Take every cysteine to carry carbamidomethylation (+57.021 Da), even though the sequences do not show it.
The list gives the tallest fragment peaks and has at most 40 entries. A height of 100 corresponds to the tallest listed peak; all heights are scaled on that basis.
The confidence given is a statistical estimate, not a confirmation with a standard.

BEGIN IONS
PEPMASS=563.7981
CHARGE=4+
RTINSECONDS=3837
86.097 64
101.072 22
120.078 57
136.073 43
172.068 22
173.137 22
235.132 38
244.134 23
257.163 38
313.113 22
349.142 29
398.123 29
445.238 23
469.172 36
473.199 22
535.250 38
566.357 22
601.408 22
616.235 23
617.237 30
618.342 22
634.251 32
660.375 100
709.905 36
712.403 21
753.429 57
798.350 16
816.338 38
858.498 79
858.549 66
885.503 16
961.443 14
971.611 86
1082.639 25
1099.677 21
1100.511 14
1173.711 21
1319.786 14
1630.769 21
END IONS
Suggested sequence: EDNGAFLSVGYQIGEAVQKVK (confidence 90%)
Modifications: none
Molecular formula: C100H158N26O33
Calculated monoisotopic mass: 2251.1485 Da
Precursor error: +6.6 ppm
Backbone bonds with an ion: 7 of 20
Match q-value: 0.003
Specificity: one end was not made by the enzyme
Stretches of unproven order: E1-F6, G10-Q12, G14-A16, V17-K21
What each peak is: 86.097 (immonium L/I) | 101.072 (immonium Q) | 257.163 (QK internal) | 469.172 (b5-H2O) | 601.408 (y5) | 616.235 (b6-H2O) | 634.251 (b6) | 660.375 (y12++) | 709.905 (y13++) | 753.429 (y14++) | 858.498 (y8) | 971.611 (y9) | 1082.639 (y10-NH3)

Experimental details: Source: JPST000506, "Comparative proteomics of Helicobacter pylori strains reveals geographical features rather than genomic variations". The digestion used trypsin.